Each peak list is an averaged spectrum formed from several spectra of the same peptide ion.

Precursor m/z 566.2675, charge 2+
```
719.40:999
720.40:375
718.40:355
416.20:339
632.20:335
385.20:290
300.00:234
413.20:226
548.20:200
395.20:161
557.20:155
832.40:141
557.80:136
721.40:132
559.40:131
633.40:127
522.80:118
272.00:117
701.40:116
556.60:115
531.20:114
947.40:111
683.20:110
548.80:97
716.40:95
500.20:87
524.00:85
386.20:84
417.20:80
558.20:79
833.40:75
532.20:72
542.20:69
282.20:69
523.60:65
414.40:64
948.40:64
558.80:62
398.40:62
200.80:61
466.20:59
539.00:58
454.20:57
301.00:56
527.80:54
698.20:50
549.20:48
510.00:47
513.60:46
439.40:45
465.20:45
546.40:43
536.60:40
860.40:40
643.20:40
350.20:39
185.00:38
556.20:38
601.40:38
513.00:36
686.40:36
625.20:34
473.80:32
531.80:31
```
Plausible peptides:
#1 SPDISTDGSPR (confidence 0.99)
PTMs: none
Molecular formula: C45H74N14O20
Calculated monoisotopic mass: 1130.5204 Da
Bond coverage: 8 of 10
Labelled peaks: 719.40 y7, 720.40 y7 isotope, 416.20 y4, 632.20 y6, 385.20 a4, 300.00 b3, 413.20 b4, 395.20 b4-H2O, 557.20 precursor-H2O++, 832.40 y8, 522.80 y10++, 272.00 a3 or y2, 531.20 y5, 947.40 y9, 716.40 b7, 500.20 b5, 417.20 y4 isotope, 833.40 y8 isotope, 282.20 b3-H2O, 414.40 b4 isotope, 948.40 y9 isotope, 698.20 b7-H2O, 860.40 b9, 185.00 b2, 601.40 b6

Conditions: Organism of origin: Danio rerio. Fragmentation was carried out by CID. The fragment scans are low resolution (about ±0.5 m/z).